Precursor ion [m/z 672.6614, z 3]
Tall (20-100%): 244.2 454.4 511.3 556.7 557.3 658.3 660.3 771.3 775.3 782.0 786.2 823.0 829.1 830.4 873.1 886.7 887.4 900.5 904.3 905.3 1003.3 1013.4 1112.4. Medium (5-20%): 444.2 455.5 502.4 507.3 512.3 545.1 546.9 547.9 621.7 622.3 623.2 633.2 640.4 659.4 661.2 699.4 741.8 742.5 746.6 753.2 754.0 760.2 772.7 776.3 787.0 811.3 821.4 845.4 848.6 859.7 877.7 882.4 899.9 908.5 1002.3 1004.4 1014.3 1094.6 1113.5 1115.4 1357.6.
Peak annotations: 244.2 (y(2)+); 444.2 (b(5)+); 454.4 (y(4)+); 455.5 (y(4)+ iso1); 502.4 (y(9)++); 507.3 (b(10)++); 511.3 (y(5)+); 512.3 (y(5)+ iso1); 545.1 (b(6)+); 547.9 (b(11)-H2O++); 556.7 (b(11)++); 621.7 (b(12)++); 640.4 (b(7)-H2O+); 658.3 (b(7)+); 659.4 (b(7)+ iso1); 660.3 (y(6)+); 753.2 (b(14)++ or b(8)-H2O+); 771.3 (b(8)+); 772.7 (b(15)-H2O++); 775.3 (y(7)+); 776.3 (y(7)+ iso1); 782.0 (b(15)++); 821.4 (b(16)-H2O++); 830.4 (b(16)++); 882.4 (b(9)-H2O+); 886.7 (b(17)++); 900.5 (b(9)+); 904.3 (y(8)+); 905.3 (y(8)+ iso1); 908.5 (y(17)++); 1003.3 (y(9)+); 1004.4 (y(9)+ iso1); 1013.4 (b(10)+); 1014.3 (b(10)+ iso1); 1094.6 (b(11)-H2O+); 1112.4 (b(11)+); 1113.5 (b(11)+ iso1)
Putative peptide: AEDGATLLELVEDC(mmts)GPLPK
Posterior probability: 0.99
Modified residues: methylthio (MMTS) blocking on C14
Formula: C86H142N20O31S2
Calculated mass: 2014.9591 Da
Backbone bonds with an ion: 14 of 18
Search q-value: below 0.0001
Protein match: Single domain-containing protein (BEMITA_LOCUS2904, A0A9P0F0C3)
Measured neutral mass: 2014.962 Da
Residues the ladder does not order: A1-E2, D3-A5, P18-K19

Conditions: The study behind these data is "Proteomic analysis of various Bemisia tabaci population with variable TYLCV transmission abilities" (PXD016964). The sample was sourced from Bemisia tabaci. Recorded for this sample: material: whole adult insects; medium: cotton seedlings. Proteolytic enzyme: trypsin. Note that the instrument was LTQ Orbitrap Velos. Fragment masses are of low resolution, good to about 0.5 m/z.